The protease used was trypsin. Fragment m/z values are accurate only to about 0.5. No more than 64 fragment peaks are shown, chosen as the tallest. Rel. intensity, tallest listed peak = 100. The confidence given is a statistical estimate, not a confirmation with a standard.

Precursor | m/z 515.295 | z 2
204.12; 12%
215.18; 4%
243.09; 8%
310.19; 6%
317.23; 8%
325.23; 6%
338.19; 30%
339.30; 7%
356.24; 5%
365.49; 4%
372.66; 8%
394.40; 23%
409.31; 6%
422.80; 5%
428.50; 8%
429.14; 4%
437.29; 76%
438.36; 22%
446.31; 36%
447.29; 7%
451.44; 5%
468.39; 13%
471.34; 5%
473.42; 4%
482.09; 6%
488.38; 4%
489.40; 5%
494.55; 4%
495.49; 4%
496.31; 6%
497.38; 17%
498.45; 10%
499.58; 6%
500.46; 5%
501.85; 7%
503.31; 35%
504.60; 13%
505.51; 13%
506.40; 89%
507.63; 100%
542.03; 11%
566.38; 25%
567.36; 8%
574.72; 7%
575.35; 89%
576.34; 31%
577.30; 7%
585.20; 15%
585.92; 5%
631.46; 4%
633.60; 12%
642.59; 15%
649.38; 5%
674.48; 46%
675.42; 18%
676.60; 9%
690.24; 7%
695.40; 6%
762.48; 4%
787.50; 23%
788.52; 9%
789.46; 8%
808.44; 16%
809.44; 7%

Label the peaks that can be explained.
y2 +GK 204.12, y3 +L 317.23, y4 +E 446.31, y5 +E 575.35, y6 +V 674.48, y7 +I 787.50, y7++ 394.40, b2 +EI 243.09, b3 +I 356.24, b4-H2O 437.29, b5-H2O 566.38, b6-H2O 695.40, b7-H2O 808.44, a2 215.18, y6++ or b3-H2O 338.19, precursor-H2O++ 506.40, b4-H2O isotope 438.36, y4 isotope 447.29, b5-H2O isotope 567.36, y5 isotope 576.34, y6 isotope 675.42, y7 isotope 788.52, b7-H2O isotope 809.44

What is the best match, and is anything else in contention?
EIIVEELGK
Match confidence: 0.99